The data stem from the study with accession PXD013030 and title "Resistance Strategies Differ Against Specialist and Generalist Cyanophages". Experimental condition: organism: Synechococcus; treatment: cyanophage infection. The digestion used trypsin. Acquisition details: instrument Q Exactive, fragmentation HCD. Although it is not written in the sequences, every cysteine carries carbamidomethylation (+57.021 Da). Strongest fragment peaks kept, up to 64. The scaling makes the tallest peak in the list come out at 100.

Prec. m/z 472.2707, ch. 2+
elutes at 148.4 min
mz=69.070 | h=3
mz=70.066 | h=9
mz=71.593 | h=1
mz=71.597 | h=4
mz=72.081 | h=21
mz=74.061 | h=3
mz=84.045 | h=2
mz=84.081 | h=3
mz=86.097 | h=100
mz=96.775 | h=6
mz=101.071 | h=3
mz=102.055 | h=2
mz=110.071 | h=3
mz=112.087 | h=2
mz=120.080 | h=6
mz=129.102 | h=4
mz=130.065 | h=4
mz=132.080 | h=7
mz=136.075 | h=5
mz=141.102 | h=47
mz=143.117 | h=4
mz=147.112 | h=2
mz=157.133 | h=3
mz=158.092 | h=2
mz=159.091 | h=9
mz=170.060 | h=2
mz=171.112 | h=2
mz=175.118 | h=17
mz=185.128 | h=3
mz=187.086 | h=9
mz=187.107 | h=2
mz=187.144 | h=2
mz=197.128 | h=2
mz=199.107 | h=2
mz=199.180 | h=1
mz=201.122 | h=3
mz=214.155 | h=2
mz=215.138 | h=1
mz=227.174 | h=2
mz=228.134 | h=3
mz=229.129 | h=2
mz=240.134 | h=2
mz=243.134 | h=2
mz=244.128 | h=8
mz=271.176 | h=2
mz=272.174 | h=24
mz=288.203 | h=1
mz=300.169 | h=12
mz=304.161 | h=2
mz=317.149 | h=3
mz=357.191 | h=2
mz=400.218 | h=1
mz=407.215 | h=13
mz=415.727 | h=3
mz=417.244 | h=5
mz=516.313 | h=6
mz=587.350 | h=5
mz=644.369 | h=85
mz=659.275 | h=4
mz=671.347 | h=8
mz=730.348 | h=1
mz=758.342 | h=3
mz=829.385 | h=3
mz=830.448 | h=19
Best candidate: IWGAVLER [0.99]
PTMs: none
Theoretical neutral mass: 942.5287 Da
Intensity explained: 66%
Observed mass: 942.527 Da
Annotation:
| m/z | ion |
|---|---|
| 86.097 | Imm-L/I |
| 644.369 | y6+ |
| 272.174 | a2+ |
| 72.081 | Imm-V |
| 830.448 | y7+ |
| 175.118 | y1+ |
| 407.215 | y7-NH3++ |
| 300.169 | b2+ |
| 159.091 | Imm-W |
| 516.313 | y4+ |
| 587.350 | y5+ |
| 417.244 | y3+ |
| 143.117 | internal-AV-CO |
| 415.727 | y7++ |
| 228.134 | internal-GAV |
| 357.191 | b3+ |
| 171.112 | internal-AV |
| 84.045 | Imm-E-H2O |
| 102.055 | Imm-E |
| 243.134 | internal-LE |
| 112.087 | Imm-R-NH3 |
| 304.161 | y2+ |
| 158.092 | y1-NH3+ |
| 215.138 | internal-LE-CO |
| 400.218 | y3-NH3+ |